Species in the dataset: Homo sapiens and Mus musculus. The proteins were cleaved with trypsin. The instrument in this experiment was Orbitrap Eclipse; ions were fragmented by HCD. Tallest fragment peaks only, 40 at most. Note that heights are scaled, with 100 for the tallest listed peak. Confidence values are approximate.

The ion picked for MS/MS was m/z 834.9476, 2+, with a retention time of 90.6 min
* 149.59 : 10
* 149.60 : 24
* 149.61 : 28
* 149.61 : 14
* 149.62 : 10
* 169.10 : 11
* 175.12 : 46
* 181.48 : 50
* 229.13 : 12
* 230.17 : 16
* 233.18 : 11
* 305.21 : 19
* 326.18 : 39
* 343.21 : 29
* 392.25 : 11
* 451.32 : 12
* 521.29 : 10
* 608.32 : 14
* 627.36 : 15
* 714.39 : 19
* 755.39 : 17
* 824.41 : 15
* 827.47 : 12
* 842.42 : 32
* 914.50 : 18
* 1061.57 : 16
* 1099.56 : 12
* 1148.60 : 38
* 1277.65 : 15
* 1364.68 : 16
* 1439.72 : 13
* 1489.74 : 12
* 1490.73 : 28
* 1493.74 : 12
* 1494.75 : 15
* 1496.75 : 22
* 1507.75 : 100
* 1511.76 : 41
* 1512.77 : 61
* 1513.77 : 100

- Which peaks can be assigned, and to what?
  y_1 +R (175.12) | y_3 +PA (343.21) | y_6 +GVQ (627.36) | y_7 +S (714.39) | y_8 +I (827.47) | y_9 +S (914.50) | y_10 +F (1061.57) | y_11 +S (1148.60) | y_12 +E (1277.65) | b_1 +(tmtpro)-S (392.25) | b_2 +E (521.29) | b_3 +S (608.32) | b_4 +F (755.39) | b_5 +S (842.42) | b_8 +ISG (1099.56) | y_2-NH3 (229.13) | y_3-NH3 (326.18) | b_5-H2O (824.41) | tag ion (305.21)

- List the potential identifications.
  (tmtpro)-SESFSISGVQPAR
Certainty: 99%